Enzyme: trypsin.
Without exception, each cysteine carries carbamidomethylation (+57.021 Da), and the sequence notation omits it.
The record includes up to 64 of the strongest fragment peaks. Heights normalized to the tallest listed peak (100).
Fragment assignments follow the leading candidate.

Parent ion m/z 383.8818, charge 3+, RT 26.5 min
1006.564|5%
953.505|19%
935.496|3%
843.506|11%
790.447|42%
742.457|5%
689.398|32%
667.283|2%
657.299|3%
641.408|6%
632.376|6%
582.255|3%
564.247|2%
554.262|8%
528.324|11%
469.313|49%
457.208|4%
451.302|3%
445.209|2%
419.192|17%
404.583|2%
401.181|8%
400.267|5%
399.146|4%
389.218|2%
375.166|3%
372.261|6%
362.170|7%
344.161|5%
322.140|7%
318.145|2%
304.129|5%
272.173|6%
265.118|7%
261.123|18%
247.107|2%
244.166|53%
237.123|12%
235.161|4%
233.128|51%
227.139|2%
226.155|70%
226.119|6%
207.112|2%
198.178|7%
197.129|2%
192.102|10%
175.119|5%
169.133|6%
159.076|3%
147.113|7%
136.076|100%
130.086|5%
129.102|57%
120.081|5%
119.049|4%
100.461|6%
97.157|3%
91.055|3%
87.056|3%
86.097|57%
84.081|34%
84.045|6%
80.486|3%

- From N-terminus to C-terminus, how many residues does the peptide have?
  Length: 10 residues.

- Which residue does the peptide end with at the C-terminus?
  K = lysine.

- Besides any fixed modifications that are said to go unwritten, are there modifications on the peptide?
  The answer is no.

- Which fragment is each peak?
  - y1 +K, 147.113
- y2 +P, 244.166
- y3 +K, 372.261
- y4 +P, 469.313
- y4 2+, 235.161
- y5 +Y, 632.376
- y6 +G, 689.398
- y7 +T, 790.447
- y8 +Y, 953.505
- b2 +VP, 197.129
- y1-H2O, 129.102
- y1-NH3, 130.086
- y2-H2O, 226.155
- y2-NH3, 227.139
- y4-H2O, 451.302
- y8-H2O, 935.496
- a2, 169.133
- internal-YTG-H2O, 304.129
- internal-GYP, 318.145
- internal-YTG, 322.140
- internal-PYT-H2O, 344.161
- internal-PYT, 362.170
- internal-YPK, 389.218
- internal-PYTG, 419.192
- internal-PYTGY, 582.255
- immonium K-NH3, 84.081
- immonium Y, 136.076

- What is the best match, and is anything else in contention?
  VPYTGYPKPK - high
Another precursor seems to contribute: IADKPYTTLQKPR, charge 4, m/z 383.47; its peaks: y1 175.119, y2 272.173, y3 400.267, y4 528.324, y5 641.408, y6 742.457, y7 843.506, y8 1006.564